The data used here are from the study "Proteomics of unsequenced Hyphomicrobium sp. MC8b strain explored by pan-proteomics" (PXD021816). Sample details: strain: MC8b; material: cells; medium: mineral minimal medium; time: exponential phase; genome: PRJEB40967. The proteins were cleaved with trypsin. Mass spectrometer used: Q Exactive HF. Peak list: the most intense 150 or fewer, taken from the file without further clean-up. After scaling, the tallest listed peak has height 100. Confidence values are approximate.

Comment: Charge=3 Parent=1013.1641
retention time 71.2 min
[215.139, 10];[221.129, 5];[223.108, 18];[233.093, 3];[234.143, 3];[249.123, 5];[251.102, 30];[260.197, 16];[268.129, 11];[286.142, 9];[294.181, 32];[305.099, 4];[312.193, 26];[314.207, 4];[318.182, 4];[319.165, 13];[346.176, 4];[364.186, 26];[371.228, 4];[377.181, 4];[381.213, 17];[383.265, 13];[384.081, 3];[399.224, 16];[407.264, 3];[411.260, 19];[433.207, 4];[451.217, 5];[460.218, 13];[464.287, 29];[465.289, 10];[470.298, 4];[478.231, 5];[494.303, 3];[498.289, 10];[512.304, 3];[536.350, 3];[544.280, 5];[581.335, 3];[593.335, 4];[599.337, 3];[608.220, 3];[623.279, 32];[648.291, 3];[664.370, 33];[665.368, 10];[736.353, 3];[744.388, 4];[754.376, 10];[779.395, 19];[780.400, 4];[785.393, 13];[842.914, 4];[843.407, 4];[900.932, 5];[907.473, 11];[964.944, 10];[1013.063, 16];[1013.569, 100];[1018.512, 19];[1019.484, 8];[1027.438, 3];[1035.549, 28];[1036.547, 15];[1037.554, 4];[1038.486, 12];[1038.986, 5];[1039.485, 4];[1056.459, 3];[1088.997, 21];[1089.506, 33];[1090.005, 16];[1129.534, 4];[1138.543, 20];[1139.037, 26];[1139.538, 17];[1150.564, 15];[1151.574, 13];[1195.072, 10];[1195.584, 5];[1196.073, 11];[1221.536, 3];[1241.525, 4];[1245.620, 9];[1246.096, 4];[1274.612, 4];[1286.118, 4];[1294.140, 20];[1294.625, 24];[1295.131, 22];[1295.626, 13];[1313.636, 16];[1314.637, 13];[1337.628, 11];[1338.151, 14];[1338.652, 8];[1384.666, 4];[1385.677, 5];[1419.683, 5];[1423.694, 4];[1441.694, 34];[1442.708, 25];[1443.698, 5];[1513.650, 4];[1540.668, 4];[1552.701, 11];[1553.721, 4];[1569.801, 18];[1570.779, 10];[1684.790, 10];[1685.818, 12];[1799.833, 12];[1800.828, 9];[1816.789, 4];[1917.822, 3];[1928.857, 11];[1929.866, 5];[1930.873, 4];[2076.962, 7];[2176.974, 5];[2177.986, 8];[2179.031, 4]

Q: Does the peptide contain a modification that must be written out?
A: No, nothing to report.

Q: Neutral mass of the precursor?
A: With 1.00728 as the proton mass, (m/z − 1.00728) × 3 = 3036.470 Da.

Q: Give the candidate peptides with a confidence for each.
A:
1. SLYSPTLVTFEDDKGAYDQKDAEGFIK | good

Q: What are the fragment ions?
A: 1441.694 [y13]; 664.370 [y6]; 1089.506 [y19 2+ M+1]; 294.181 [internal PTL-H2O]; 251.102 [internal YS]; 464.287 [y4]; 1035.549 [y9]; 364.186 [b3]; 1139.037 [y20 2+ M+1]; 312.193 [internal PTL]; 1442.708 [y13 M+1]; 1088.997 [y19 2+]; 1294.140 [y23 2+]; 1138.543 [y20 2+]; 411.260 [internal PTLV]; 1018.512 [y9-NH3]; 779.395 [y7]; 223.108 [internal YS-CO]; 1569.801 [y14]; 1139.538 [y20 2+ M+2]; 1313.636 [y11]; 399.224 [internal SPTL]; 260.197 [y2]; 1090.005 [y19 2+ M+2]; 1150.564 [y10]; 1036.547 [y9 M+1]; 1314.637 [y11 M+1]; 785.393 [y14 2+]; 1151.574 [y10 M+1]; 1799.833 [y16]; 1038.486 [y18 2+]; 907.473 [y8]; 268.129 [internal SPT-H2O]; 1928.857 [y17]; 1337.628 [y24 2+]; 465.289 [y4 M+1]; 964.944 [y17 2+]; 1195.072 [y21 2+]; 1684.790 [y15]; 215.139 [internal TL]; 665.368 [y6 M+1]; 1800.828 [y16 M+1]; 286.142 [internal SPT]; 1245.620 [y22 2+]; 2177.986 [y19 M+1]; 249.123 [internal TF]; 221.129 [internal TF-CO]; 1929.866 [y17 M+1]; 451.217 [b4]; 1038.986 [y18 2+ M+1]; 1385.677 [y12 M+1]; 2176.974 [y19]; 1930.873 [y17 M+2]; 433.207 [b4-H2O]; 780.400 [y7 M+1]; 1384.666 [y12]; 593.335 [y5]; 314.207 [internal TLV]; 842.914 [y15 2+]; 318.182 [internal GFI]; 1039.485 [y18 2+ M+2]; 346.176 [b3-H2O]; 744.388 [b7-H2O]; 1037.554 [y9 M+2]; 1423.694 [y13-H2O]; 1129.534 [y20-H2O 2+]; 407.264 [y3]; 233.093 [internal YS-H2O]; 512.304 [internal PTLVT]

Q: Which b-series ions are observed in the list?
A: b3 and b4.

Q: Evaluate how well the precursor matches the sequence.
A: Calculation gives m/z 1013.1607, hence an error of +3.3 ppm.

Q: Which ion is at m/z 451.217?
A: m/z 451.217, ion b4, the first 4 residues (SLYS), charge 1+.